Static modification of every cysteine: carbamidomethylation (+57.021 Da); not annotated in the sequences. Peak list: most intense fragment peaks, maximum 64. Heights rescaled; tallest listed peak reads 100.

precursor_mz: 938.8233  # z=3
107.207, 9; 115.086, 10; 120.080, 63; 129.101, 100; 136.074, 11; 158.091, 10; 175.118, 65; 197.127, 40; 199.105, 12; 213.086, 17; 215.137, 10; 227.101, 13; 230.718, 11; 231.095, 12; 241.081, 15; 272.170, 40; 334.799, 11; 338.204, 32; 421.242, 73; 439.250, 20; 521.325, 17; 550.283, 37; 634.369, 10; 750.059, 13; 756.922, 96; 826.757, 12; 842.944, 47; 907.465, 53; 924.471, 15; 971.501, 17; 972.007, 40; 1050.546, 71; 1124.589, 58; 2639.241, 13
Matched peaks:
- 175.118: y1
- 521.325: y9(2+)
- 634.369: y11(2+)
- 756.922: y14(2+)
- 842.944: y16(2+)
- 907.465: y17(2+)
- 1050.546: y20(2+)
- 338.204: b3
- 439.250: b4
- 158.091: y1-NH3
- 421.242: b4-H2O
- 550.283: b5-H2O
- 197.127: a2
- 199.105: int PE-CO
- 213.086: int TE-H2O
- 215.137: int IT
- 227.101: int PE
- 231.095: int TE
- 120.080: imm(F)
Possible peptides:
- (pyro)-QIITEFGTKEGDTGSPEVQVALLSRR (prob. 0.90)
Theoretical neutral mass: 2813.4559 Da
Precursor error: -2.8 ppm
Share of listed intensity explained: 65%

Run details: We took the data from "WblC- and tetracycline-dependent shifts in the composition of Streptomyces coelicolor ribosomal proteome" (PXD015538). The sample analysed here came from Streptomyces coelicolor A3(2). Sample conditions: strain: A3(2); material: 70S ribosome fraction; genotype: wblC deletion mutant; treatment: tetracycline; dose: 0.25 µg/ml; time: 2 h. Proteins were cut into peptides with trypsin. Peptides were fragmented with HCD and the spectra were recorded on Q Exactive.